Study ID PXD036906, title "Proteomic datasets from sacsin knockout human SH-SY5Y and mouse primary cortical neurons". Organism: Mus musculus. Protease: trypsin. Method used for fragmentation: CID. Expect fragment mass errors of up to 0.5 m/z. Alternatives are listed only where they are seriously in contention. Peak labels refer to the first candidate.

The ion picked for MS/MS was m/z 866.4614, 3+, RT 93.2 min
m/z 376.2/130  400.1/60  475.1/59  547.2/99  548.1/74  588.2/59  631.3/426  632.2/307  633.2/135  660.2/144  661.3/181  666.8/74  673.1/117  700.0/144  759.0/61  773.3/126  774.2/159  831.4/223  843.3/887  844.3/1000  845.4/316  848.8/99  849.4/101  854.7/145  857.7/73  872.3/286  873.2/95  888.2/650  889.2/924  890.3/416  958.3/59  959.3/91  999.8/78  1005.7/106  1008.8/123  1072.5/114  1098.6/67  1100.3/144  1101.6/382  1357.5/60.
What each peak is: {"588.2": "y6", "958.3": "y10", "700.0": "y14++", "872.3": "b6", "1098.6": "b8 +PE", "1005.7": "b17++", "873.2": "b6 isotope"}
Best candidate: (+229.16)-ELSEALPETPMDPITGVGVVASR, highly likely
Formula: C110[13C]4H190N27[15N]O38S | Precursor mass error: +0.1 ppm | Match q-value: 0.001 | Taxon: Mus musculus | Observed mass: 2596.362 Da | Residues whose order the peaks leave open: E1-L6, P7-E8, P10-P13, I14-V17, G18-R23